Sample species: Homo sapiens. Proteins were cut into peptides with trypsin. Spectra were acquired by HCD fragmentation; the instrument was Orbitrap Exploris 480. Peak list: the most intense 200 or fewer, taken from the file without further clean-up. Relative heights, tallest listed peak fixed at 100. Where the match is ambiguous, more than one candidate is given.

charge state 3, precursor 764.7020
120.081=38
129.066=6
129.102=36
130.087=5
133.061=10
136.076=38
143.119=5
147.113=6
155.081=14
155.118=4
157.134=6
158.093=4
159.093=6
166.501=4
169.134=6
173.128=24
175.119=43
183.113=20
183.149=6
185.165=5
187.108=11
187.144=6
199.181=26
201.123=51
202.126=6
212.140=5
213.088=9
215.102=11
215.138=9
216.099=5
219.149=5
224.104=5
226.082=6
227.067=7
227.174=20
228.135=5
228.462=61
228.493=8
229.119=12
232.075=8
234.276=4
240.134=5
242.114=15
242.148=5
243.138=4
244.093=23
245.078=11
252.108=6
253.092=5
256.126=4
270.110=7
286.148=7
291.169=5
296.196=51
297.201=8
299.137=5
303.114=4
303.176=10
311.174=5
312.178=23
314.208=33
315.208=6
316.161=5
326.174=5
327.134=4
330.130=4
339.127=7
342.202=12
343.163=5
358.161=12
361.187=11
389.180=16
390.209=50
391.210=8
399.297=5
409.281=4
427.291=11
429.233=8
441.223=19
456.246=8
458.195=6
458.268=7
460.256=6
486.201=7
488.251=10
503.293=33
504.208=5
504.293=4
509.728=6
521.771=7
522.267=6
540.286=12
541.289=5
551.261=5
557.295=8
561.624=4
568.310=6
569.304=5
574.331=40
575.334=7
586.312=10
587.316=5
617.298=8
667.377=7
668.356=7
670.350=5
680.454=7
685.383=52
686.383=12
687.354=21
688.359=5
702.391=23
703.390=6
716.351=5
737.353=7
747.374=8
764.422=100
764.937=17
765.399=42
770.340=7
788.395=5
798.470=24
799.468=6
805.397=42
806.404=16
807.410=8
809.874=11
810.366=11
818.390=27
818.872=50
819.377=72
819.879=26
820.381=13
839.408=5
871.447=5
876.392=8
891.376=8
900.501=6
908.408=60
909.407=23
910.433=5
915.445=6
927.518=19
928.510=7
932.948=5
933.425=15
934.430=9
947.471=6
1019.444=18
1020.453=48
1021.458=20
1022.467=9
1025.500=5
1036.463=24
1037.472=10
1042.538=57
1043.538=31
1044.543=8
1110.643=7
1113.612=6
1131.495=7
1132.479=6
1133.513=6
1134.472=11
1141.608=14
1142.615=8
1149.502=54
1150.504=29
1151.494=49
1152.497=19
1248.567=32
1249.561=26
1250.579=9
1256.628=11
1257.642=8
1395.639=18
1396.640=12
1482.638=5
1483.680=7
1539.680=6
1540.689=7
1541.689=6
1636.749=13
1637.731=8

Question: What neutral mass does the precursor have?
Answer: The calculation (m/z − 1.00728) × 3 returns 2291.084 Da.

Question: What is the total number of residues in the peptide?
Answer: 20 residues in total.

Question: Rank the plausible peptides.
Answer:
1. KTLDQVLEDVDQCCQALSQR 0.99

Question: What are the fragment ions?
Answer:
  158.093 y1-NH3
  175.119 y1
  212.140 b2-H2O
  286.148 y2-NH3
  303.114 int. CQA
  303.176 y2
  330.130 int. DVD
  342.202 int. VLE
  343.163 int. DQV
  358.161 int. LED
  390.209 y3
  391.210 y3 isotope
  456.246 int. LDQV
  458.268 b4
  503.293 y4
  504.293 y4 isotope
  509.728 y9-H2O^2+
  521.771 b9^2+
  557.295 y5-NH3
  568.310 b5-H2O
  574.331 y5
  575.334 y5 isotope
  586.312 b5
  587.316 b5 isotope
  667.377 b6-H2O
  668.356 b6-NH3
  685.383 b6
  686.383 b6 isotope
  702.391 y6
  703.390 y6 isotope
  798.470 b7
  799.468 b7 isotope
  805.397 y7
  806.404 y7 isotope
  807.410 y7 2nd isotope
  891.376 y8-NH3
  908.408 y8
  909.407 y8 isotope
  927.518 b8
  1019.444 y9-NH3
  1025.500 b9-NH3
  1036.463 y9
  1037.472 y9 isotope
  1042.538 b9
  1043.538 b9 isotope
  1044.543 b9 2nd isotope
  1113.612 a10
  1134.472 y10-NH3
  1141.608 b10
  1142.615 b10 isotope
  1151.494 y10
  1152.497 y10 isotope
  1256.628 b11
  1257.642 b11 isotope